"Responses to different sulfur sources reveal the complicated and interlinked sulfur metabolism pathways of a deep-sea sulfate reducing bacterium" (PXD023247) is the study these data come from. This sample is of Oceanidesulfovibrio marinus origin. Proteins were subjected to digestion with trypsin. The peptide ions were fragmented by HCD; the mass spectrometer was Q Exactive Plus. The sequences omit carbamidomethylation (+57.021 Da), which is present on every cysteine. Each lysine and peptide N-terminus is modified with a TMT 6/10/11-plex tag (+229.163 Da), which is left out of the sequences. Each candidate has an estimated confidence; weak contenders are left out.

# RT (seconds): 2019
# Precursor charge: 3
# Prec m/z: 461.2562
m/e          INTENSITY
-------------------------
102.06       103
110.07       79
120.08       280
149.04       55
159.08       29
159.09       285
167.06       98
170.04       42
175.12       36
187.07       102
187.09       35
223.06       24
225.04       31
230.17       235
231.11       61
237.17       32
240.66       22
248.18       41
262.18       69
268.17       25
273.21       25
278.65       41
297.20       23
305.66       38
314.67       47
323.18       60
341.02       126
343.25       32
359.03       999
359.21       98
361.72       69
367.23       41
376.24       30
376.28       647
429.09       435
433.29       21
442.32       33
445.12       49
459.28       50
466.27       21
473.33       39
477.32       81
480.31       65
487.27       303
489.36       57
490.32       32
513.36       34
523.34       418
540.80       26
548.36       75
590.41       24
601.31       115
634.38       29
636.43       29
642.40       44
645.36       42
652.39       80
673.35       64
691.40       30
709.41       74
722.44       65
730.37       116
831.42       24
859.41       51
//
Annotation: 376.28 = y1, 523.34 = y2, 262.18 = y2^2+, 652.39 = y3, 709.41 = y4, 359.21 = b1, 487.27 = b2, 673.35 = b3, 730.37 = b4, 859.41 = b5, 634.38 = y3-H2O, 691.40 = y4-H2O, 459.28 = a2, 645.36 = a3, 831.42 = a5, 159.08 = internal GE-CO, 187.07 = internal GE, 102.06 = immonium E, 120.08 = immonium F, 159.09 = immonium W, 230.17 = whole tag
Suggested sequence: EQWGEFK
Confidence: almost certain
Formula: C59[13C]8H98N12[15N]2O17; Theoretical neutral mass: 1380.7443 Da; Precursor mass error: +1.8 ppm; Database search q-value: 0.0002; Protein: Aspartate carbamoyltransferase (pyrB, A0ABX6NJ78); Organism: Oceanidesulfovibrio marinus; Observed mass: 1380.747 Da; Order taken from the database: none